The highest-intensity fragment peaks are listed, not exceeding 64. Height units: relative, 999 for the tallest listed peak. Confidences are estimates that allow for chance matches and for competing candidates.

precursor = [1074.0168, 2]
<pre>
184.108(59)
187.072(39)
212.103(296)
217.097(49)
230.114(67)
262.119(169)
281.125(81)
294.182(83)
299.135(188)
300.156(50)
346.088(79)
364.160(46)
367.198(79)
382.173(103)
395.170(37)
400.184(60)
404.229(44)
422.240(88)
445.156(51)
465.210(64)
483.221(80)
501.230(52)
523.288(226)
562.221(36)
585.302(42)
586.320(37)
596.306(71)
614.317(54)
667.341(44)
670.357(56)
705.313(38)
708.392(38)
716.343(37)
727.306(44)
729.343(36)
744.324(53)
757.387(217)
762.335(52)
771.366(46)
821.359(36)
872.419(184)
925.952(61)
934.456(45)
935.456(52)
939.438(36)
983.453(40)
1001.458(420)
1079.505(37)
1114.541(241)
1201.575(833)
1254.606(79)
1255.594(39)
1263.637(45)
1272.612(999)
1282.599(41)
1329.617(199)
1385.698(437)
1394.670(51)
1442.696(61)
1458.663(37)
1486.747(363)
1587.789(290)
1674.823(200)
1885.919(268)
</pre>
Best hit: FNPNSTTLASIEDSFTQFK
Certainty: 0.99
PTMs: none; Elemental formula: C96H143N23O33; Bond coverage: 15 of 18; From protein: Protein TMA108 (TMA108, P40462); Precursor neutral mass: 2146.019 Da; Residues whose order the peaks leave open: F1-N2, P3-N4, F18-K19
Matched peaks:
<pre>
184.108(59) internal-NP-CO
187.072(39) unknown
212.103(296) internal-NP
217.097(49) unknown
230.114(67) internal-TQ
262.119(169) b2
281.125(81) internal-PNS-H2O
294.182(83) y2
299.135(188) internal-PNS
300.156(50) unknown
346.088(79) unknown
364.160(46) unknown
367.198(79) unknown
382.173(103) unknown
395.170(37) unknown
400.184(60) internal-PNST
404.229(44) y3-H2O
422.240(88) y3
445.156(51) unknown
465.210(64) unknown
483.221(80) unknown
501.230(52) internal-PNSTT
523.288(226) y4
562.221(36) unknown
585.302(42) unknown
586.320(37) unknown
596.306(71) unknown
614.317(54) internal-PNSTTL
667.341(44) unknown
670.357(56) y5
705.313(38) unknown
708.392(38) unknown
716.343(37) unknown
727.306(44) unknown
729.343(36) unknown
744.324(53) unknown
757.387(217) y6
762.335(52) b7
771.366(46) unknown
821.359(36) unknown
872.419(184) y7
925.952(61) unknown
934.456(45) y17-H2O 2+
935.456(52) unknown
939.438(36) unknown
983.453(40) y8-H2O
1001.458(420) y8
1079.505(37) unknown
1114.541(241) y9
1201.575(833) y10
1254.606(79) y11-H2O
1255.594(39) y11-NH3
1263.637(45) unknown
1272.612(999) y11
1282.599(41) unknown
1329.617(199) unknown
1385.698(437) y12
1394.670(51) unknown
1442.696(61) unknown
1458.663(37) unknown
1486.747(363) y13
1587.789(290) y14
1674.823(200) y15
1885.919(268) y17
</pre>

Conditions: The origin of the sample is Saccharomyces cerevisiae. Sample details: material: affinity pull-down eluate. Cleaved with trypsin. The data come from Orbitrap Fusion Lumos. The software merged each recognised isotope cluster into one peak at charge 1.